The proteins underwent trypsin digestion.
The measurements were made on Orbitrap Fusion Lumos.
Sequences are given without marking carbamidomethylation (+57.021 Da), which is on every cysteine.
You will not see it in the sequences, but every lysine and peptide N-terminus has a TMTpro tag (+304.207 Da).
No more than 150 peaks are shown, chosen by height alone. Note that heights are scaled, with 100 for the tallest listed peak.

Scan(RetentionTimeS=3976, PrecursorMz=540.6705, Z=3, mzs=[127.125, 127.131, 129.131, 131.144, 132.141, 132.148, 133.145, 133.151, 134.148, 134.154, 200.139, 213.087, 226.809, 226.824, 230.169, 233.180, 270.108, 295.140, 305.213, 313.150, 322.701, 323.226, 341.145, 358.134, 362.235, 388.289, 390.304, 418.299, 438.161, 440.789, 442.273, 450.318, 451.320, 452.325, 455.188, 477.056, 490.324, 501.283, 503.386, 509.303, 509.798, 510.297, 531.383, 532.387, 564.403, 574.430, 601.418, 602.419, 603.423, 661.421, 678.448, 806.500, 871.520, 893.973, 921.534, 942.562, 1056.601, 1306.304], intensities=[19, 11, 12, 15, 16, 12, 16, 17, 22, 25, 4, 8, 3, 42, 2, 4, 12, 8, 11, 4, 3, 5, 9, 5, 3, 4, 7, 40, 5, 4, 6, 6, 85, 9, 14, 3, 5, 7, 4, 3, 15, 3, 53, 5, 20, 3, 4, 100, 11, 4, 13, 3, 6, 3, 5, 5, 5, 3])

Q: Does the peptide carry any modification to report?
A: Yes, this peptide carries deamidation on N5.

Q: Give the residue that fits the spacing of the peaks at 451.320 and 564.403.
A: Here the gap is 113.083, a match for leucine or isoleucine (L/I) with its residue mass of 113.084.

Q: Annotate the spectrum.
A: 127.125 [reporter ion]; 127.131 [reporter ion]; 129.131 [reporter ion]; 131.144 [reporter ion]; 132.141 [reporter ion]; 132.148 [reporter ion]; 133.145 [reporter ion]; 133.151 [reporter ion]; 134.148 [reporter ion]; 134.154 [reporter ion]; 213.087 [int PN(deam)]; 270.108 [int PN(deam)G]; 305.213 [cleaved tag]; 341.145 [int APN(deam)G]; 358.134 [int N(deam)GAN]; 390.304 [a1]; 418.299 [b1]; 451.320 [y1]; 452.325 [y1 13C]; 455.188 [int PN(deam)GAN]; 501.283 [y7-17^2+]; 503.386 [a2]; 509.798 [y7^2+]; 510.297 [y7^2+ 13C]; 531.383 [b2]; 532.387 [b2 13C]; 564.403 [y2]; 574.430 [a3]; 602.419 [b3]; 603.423 [b3 13C]; 661.421 [y3-17]; 678.448 [y3]; 806.500 [y5]; 871.520 [b6]; 921.534 [y6]; 942.562 [b7]; 1056.601 [b8]

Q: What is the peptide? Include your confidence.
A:
1) LIAPN(deam)GANIK (prob. 0.98)

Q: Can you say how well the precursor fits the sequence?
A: The mass error is -0.4 ppm, as the calculated m/z is 540.6707.